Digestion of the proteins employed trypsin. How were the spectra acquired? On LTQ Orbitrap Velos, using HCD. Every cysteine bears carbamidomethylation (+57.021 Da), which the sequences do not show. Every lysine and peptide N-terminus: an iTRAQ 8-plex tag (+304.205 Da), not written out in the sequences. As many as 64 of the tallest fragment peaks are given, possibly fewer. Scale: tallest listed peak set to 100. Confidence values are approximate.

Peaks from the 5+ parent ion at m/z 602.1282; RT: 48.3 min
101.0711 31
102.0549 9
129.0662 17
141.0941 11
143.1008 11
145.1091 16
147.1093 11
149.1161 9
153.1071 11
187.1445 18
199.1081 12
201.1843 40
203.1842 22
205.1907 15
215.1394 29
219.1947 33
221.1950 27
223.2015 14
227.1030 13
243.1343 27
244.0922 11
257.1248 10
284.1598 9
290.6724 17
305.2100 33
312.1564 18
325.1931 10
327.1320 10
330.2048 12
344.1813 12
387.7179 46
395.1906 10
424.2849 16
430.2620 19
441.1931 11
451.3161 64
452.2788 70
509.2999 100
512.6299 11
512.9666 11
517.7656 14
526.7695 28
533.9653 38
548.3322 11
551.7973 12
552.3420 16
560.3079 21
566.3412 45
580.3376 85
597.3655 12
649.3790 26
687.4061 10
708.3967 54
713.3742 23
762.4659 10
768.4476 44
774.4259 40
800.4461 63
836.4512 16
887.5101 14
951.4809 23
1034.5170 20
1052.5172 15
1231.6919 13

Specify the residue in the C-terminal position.
Residue: lysine (K).

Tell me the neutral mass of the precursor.
3005.605 Da, from (m/z − 1.00728) × 5.

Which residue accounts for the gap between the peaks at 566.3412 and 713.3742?
The match is methionine (M) with oxidation: gap 147.0330, residue mass 147.0354.

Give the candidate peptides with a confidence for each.
FGAQQDTIEIPEKDLM[+15.9949]DK, probability 0.99

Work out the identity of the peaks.
101.0711 imm(Q); 102.0549 imm(E); 129.0662 GA internal; 187.1445 TI-CO internal; 199.1081 PE-CO internal; 215.1394 TI internal; 227.1030 PE internal; 243.1343 IE internal; 244.0922 QD internal; 257.1248 QQ internal; 305.2100 whole tag; 344.1813 TIE internal; 424.2849 a1; 451.3161 y1; 452.2788 b1; 509.2999 b2; 533.9653 y8³⁺; 548.3322 y2-H2O; 552.3420 a3; 566.3412 y2; 580.3376 b3; 649.3790 y3-CH4SO; 687.4061 y6²⁺; 708.3967 b4; 713.3742 y3; 762.4659 y4-CH4SO; 768.4476 y8-CH4SO²⁺; 774.4259 PEKD internal; 800.4461 y8²⁺; 836.4512 b5; 887.5101 PEKDL internal; 951.4809 b6; 1034.5170 b7-H2O; 1052.5172 b7